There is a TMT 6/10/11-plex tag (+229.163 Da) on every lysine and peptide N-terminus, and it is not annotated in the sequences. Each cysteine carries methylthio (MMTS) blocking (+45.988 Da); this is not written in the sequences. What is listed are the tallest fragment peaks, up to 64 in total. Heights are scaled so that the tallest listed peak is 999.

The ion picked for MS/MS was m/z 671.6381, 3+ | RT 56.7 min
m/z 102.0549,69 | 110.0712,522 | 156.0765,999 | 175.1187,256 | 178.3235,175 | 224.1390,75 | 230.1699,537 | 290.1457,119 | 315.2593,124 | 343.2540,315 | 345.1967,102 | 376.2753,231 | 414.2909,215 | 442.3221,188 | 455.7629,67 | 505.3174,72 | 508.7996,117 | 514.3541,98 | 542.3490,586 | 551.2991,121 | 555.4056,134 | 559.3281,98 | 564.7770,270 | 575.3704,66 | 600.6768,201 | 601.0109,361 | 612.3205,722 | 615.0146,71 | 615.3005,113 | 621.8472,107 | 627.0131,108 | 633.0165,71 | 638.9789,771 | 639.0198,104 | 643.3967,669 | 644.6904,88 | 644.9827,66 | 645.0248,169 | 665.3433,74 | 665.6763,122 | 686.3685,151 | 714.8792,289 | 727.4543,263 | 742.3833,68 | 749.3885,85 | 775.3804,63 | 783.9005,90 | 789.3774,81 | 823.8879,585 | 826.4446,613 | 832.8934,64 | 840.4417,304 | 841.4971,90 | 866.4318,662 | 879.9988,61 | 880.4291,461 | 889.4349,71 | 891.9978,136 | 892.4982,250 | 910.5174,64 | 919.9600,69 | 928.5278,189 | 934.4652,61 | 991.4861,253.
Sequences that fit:
  DLTLSTRPEEGCS[+79.9663]LH: almost certain
Theoretical neutral mass: 2011.8947 Da | Error: -1.1 ppm | Matched intensity: 34% | Bond coverage: 8 of 14 | Residues whose order the peaks leave open: L2-T3, L4-R7, P8-E9, S13-L14
Annotation: imm E at 102.0549 | imm H at 110.0712 | y1 at 156.0765 | whole tag at 230.1699 | b1 at 345.1967 | b7²⁺ at 508.7996 | b3 at 559.3281 | b9²⁺ at 621.8472 | parent-H3PO4³⁺ at 638.9789 | b10²⁺ at 686.3685 | b11²⁺ at 714.8792 | b12²⁺ at 789.3774 | b13-H3PO4²⁺ at 823.8879 | b14-H3PO4²⁺ at 880.4291

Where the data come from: The origin of the sample is Mus musculus. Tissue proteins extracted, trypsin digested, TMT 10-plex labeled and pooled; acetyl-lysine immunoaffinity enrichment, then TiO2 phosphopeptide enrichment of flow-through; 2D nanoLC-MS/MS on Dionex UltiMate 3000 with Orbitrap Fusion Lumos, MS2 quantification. Conditions of this sample: strain: C57BL/6J; material: quadriceps muscle; extract: TiO2 phosphopeptide enrichment (acetyl-lysine flow-through); sex: female; mixed groups: young, aged, aged + Corylin, pooled reference. Protease: trypsin. Instrument used: Orbitrap Fusion Lumos.